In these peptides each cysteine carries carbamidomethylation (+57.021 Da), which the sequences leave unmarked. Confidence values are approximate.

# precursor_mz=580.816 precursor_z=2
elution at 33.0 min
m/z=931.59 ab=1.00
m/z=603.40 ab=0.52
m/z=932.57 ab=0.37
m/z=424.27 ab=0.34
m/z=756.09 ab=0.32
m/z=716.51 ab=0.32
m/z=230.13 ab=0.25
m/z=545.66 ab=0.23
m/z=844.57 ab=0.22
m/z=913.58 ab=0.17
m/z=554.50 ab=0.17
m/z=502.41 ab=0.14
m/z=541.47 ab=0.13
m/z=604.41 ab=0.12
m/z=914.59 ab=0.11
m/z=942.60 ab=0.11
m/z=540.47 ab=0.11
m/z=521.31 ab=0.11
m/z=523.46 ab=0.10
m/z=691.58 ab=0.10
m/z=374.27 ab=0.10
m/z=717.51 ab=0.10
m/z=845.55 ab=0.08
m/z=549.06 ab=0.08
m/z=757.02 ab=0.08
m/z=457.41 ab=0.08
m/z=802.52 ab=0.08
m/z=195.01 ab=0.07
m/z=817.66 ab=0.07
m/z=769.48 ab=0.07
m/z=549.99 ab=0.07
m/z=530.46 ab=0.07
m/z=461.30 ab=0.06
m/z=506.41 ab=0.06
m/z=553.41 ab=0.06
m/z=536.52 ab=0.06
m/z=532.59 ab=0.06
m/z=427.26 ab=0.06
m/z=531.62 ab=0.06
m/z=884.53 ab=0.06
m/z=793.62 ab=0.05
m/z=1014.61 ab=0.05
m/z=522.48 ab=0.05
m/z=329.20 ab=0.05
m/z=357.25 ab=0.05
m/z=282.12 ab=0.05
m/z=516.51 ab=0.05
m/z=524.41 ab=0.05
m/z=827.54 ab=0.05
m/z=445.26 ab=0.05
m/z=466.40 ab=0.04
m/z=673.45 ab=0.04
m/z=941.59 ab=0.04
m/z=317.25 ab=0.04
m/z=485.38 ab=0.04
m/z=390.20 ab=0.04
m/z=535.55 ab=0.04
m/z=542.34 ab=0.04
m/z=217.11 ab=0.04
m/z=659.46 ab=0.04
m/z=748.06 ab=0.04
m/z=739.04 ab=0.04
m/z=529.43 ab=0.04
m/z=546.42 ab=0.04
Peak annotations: y8 931.59, y5 603.40, y8+i 932.57, y6 716.51, b2 230.13, y7 844.57, y8-H2O 913.58, y4 502.41, y5+i 604.41, b5-H2O 540.47, y9-H2O^2 521.31, y3 374.27, y6+i 717.51, y7+i 845.55, b7-H2O 769.48, b4-H2O 427.26, b8-NH3 884.53, b9 1014.61, y3-NH3 357.25, y7-NH3 827.54, b4 445.26, y8^2 466.40, b3 317.25, y4-NH3 485.38, b6 659.46
Suggested sequence: TQSQLTQNIK, probability 0.99
PTMs: none; Formula: C48H85N15O18; Matched intensity: 56%; Backbone bonds with an ion: 7 of 9; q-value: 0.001; Organism: Mesomycoplasma hyopneumoniae; Observed mass: 1159.617 Da; Order not fixed by the main ion series: T1-Q2, N8-I9

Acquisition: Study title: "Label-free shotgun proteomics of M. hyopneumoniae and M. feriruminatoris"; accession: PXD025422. Organisms in this study: Mesomycoplasma hyopneumoniae 232 and Mycoplasma feriruminatoris. Protease for the digest: trypsin. MS2 spectra: CID, acquired on LTQ Orbitrap Velos. Fragment masses are of low resolution, good to about 0.5 m/z.